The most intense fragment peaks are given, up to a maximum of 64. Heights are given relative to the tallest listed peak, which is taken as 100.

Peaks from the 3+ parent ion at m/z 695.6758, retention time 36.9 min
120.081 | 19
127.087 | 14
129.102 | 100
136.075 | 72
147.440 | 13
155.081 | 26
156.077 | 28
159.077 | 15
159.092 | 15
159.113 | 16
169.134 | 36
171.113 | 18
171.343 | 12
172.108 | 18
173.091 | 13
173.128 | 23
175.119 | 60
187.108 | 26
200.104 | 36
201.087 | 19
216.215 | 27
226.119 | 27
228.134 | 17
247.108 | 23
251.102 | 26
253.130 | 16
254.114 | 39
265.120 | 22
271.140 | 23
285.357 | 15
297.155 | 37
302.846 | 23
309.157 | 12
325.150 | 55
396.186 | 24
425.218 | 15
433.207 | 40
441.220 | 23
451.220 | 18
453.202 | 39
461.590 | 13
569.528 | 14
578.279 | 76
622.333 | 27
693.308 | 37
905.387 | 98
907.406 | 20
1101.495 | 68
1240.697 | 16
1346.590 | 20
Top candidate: QAAAAGLGVSASPVPDDHHER
Est. probability: 0.90
Molecular formula: C87H137N29O31
Monoisotopic mass: 2084.0035 Da
Intensity explained: 49%
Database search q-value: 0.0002
Order not shown by the fragments: Q1-A2, A4-S12, P13-V14, P15-D16, H19-E20
Ion assignments:
905.39	y7
578.28	y4
1101.50	y9
175.12	y1
325.15	b4-NH3
254.11	b3-NH3
453.20	y7 2+
693.31	y5
200.10	b2
622.33	b8-H2O
187.11	int. VS
396.19	b5-NH3
271.14	b3
441.22	y3
171.11	int. GL
172.11	a2
228.13	int. GLG
159.11	int. VS-CO
253.13	b3-H2O
159.08	int. SA

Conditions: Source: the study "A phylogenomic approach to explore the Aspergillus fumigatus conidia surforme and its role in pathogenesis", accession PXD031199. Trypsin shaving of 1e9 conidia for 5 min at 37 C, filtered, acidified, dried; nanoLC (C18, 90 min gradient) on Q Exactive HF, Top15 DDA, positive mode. Sample conditions: material: conidial surface peptides (trypsin shaving); medium: potato dextrose agar. The protein sample was treated with trypsin for digestion. Instrument used: Q Exactive HF.